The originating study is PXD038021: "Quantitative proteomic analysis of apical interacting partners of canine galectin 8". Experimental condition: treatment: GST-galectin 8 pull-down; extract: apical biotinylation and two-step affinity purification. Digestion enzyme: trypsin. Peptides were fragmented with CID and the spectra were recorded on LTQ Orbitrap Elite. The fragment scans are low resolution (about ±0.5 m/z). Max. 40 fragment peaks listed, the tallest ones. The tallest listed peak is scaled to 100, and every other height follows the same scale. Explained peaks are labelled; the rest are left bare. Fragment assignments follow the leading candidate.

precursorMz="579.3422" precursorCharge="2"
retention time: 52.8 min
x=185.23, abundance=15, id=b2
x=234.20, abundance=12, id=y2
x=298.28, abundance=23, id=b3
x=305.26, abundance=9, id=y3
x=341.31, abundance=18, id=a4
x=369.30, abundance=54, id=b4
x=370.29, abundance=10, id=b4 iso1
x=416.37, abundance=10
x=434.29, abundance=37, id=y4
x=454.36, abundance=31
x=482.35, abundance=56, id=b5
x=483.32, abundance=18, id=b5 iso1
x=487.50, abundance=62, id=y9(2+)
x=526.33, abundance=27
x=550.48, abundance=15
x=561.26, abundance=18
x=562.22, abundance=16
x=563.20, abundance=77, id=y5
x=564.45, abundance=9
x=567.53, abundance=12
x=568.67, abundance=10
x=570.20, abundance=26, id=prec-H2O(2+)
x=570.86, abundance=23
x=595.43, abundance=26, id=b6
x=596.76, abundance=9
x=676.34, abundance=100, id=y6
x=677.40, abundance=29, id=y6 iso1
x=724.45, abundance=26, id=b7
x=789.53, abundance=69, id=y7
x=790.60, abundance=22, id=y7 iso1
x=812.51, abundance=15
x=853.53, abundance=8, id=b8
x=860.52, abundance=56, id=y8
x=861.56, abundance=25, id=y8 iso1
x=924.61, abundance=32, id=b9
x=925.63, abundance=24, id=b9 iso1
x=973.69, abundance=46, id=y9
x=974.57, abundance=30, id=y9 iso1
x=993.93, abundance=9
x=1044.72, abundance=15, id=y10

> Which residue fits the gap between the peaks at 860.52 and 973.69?
The observed gap, 113.17, agrees with the residue mass of leucine or isoleucine (L/I), 113.08.

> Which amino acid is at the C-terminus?
Lysine, symbol K.

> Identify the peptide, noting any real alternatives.
1. IAIALLEEASK - 0.99

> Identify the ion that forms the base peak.
Ion: y6. m/z: 676.34. Corresponds to the last 6 residues (LEEASK), charge 1+.

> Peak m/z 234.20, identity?
What appears at m/z 234.20 is y2, namely the last 2 residues (SK), charge 1+.

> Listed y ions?
y2, y3, y4, y5, y6, y7, y8, y9 and y10.